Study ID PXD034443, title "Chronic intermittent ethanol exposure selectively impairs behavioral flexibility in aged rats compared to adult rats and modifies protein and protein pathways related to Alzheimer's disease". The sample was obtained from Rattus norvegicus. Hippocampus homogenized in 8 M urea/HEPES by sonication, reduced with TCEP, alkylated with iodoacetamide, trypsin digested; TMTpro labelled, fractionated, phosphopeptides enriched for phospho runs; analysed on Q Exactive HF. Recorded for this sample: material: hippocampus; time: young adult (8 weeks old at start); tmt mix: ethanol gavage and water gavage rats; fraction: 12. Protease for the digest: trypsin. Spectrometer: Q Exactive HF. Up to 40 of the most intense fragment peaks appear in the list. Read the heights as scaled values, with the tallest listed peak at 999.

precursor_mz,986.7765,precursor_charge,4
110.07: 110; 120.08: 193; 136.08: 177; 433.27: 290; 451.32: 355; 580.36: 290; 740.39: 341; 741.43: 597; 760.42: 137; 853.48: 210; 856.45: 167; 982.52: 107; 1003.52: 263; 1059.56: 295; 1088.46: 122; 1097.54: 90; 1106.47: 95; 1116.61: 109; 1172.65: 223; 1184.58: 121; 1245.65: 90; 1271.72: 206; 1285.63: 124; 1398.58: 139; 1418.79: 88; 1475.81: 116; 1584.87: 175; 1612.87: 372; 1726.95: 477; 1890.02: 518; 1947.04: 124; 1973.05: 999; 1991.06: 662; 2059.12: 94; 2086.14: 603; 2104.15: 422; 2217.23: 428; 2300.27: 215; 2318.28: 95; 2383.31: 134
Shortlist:
1. (+304.21)-QPTELDALVFGHLYTILTTQLTSDELC(+57.02)EK(+304.21) [0.99]
Modified residues: a TMTpro tag on the N-terminus, carbamidomethylation on C27 and a TMTpro tag on K29
Chemical formula: C164[13C]14H285N37[15N]4O56S
Calculated monoisotopic mass: 3943.0786 Da
Mass error: -0.4 ppm
Matched intensity: 50%
Organism: Rattus norvegicus
Precursor neutral mass: 3943.077 Da
Fragment annotation: 110.07 (immonium H) | 120.08 (immonium F) | 136.08 (immonium Y) | 433.27 (b1) | 451.32 (y1) | 580.36 (y2) | 740.39 (y3) | 760.42 (b4) | 853.48 (y4) | 982.52 (y5) | 1059.56 (b7) | 1097.54 (y6) | 1172.65 (b8) | 1184.58 (y7) | 1271.72 (b9) | 1285.63 (y8) | 1418.79 (b10) | 1475.81 (b11) | 1584.87 (a12) | 1612.87 (b12) | 1973.05 (b15-NH3) | 2300.27 (b18-NH3)